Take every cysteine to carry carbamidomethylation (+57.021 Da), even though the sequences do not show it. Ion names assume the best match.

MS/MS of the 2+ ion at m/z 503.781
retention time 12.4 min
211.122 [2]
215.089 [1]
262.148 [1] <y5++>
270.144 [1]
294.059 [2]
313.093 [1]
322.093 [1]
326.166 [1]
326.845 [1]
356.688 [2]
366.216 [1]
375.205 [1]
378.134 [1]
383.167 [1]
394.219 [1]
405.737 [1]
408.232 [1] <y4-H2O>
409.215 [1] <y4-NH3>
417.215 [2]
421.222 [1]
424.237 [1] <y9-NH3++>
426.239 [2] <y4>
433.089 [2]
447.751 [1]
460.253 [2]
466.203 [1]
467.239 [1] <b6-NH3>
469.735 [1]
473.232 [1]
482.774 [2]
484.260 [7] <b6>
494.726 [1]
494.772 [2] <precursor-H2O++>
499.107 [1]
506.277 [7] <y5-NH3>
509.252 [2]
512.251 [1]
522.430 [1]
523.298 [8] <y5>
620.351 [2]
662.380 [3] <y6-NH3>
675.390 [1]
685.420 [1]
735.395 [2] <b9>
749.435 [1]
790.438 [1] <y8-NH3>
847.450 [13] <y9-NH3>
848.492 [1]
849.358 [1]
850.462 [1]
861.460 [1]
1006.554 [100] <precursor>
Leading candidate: AAGGARPPGPR
Assignment confidence: 90%
Elemental formula: C42H71N17O12; Monoisotopic mass: 1005.5468 Da; Protein's organism: Caulobacter vibrioides; Neutral mass: 1005.547 Da; Order not fixed by the main ion series: A1-R6, P8-G9, P10-R11

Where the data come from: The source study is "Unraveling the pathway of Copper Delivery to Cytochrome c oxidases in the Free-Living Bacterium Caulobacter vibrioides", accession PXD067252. The material is from Caulobacter vibrioides NA1000. Experimental condition: strain: NA1000; material: whole cells. Enzyme used for proteolysis: trypsin. Tandem mass spectra were obtained on timsTOF Pro.